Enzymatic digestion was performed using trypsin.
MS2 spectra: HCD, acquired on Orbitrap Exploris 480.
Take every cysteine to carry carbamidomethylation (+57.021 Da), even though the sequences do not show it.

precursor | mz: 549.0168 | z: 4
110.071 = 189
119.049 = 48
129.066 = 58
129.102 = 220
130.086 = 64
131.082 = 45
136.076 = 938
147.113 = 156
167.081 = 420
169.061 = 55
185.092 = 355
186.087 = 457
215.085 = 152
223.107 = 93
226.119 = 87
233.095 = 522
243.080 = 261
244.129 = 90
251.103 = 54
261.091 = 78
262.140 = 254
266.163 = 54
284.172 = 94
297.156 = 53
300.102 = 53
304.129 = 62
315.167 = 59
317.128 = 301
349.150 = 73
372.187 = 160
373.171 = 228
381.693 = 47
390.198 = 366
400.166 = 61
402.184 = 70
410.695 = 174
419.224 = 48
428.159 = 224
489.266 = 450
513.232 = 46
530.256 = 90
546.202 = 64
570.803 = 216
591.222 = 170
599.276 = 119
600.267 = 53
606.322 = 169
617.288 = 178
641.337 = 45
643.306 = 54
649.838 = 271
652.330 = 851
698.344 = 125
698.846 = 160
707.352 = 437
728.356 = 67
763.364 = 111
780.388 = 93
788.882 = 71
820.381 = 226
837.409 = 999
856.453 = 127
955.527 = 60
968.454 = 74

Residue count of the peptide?
20 residues in total.

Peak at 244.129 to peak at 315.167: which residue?
gap=71.038; residue=alanine (A); residue mass=71.037

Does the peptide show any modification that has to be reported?
Modifications to report: none.

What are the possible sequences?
{"DKASQSYDSAGQVKDDLTHK": "99%"}

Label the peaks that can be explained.
- immonium Y, 136.076
- y(13)^2, 707.352
- y(12)^2, 649.838
- y(1)-18, 129.102
- y(10)^2, 570.803
- immonium H, 110.071
- b(6), 617.288
- y(11)^2, 606.322
- y(13)-18^2 isotope, 698.846
- y(1), 147.113
- y(7), 856.453
- y(13)-18^2, 698.344
- b(6)-18, 599.276
- y(2), 284.172
- b(2), 244.129
- b(5), 530.256
- b(2)-18, 226.119
- y(14)^2, 788.882
- y(6), 728.356
- y(1)-17, 130.086
- y(8), 955.527
- b(3), 315.167
- y(2)-18, 266.163
- b(3)-18, 297.156
- b(6)-17, 600.267
- b(5)-17, 513.232
Likely interfering peptide: EMGQYVQDK, 2+, precursor 549.25. Ions: b(2) 261.091, y(2) 262.140, y(3) 390.198, y(4) 489.266, y(5) 652.330, y(6) 780.388, y(7) 837.409, y(8) 968.454